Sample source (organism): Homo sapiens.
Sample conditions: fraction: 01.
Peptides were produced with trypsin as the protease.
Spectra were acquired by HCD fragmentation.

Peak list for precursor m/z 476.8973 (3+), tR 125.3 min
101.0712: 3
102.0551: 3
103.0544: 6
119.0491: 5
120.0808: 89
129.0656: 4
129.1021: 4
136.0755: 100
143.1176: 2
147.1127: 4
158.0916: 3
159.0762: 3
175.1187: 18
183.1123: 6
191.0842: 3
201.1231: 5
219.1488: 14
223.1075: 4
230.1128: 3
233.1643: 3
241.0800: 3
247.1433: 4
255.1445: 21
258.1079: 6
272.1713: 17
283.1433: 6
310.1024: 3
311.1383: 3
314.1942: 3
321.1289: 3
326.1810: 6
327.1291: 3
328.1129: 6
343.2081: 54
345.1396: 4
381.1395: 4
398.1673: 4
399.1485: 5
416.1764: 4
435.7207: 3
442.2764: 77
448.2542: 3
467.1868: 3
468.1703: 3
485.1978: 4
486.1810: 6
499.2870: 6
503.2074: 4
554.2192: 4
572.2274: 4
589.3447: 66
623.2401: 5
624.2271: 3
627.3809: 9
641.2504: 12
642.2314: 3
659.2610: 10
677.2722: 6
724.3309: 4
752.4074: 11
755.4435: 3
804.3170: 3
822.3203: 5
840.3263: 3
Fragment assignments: y1 = 175.1187, y2 = 272.1713, y3 = 343.2081, y4 = 442.2764, y5 = 589.3447, y6 = 752.4074, b2 = 258.1079, b3 = 345.1396, b4 = 416.1764, b5 = 503.2074, b7 = 677.2722, y1-NH3 = 158.0916, y2-NH3 = 255.1445, y3-NH3 = 326.1810, b2-NH3 = 241.0800, b3-H2O = 327.1291, b3-NH3 = 328.1129, b4-H2O = 398.1673, b4-NH3 = 399.1485, b5-H2O = 485.1978, b5-NH3 = 486.1810, b6-H2O = 572.2274, b7-H2O = 659.2610, b8-H2O = 822.3203, a1 = 101.0712, a2 = 230.1128, internal SA = 159.0762, internal FV-CO = 219.1488, internal FV = 247.1433, internal YF-CO = 283.1433, internal YF = 311.1383, E immonium = 102.0551, F immonium = 120.0808, Y immonium = 136.0755
Candidate peptides: {"QESASSSYFVAPR": "99%"}
PTMs: none; Taxon: Homo sapiens; Observed mass: 1427.670 Da; Order not shown by the fragments: Q1-E2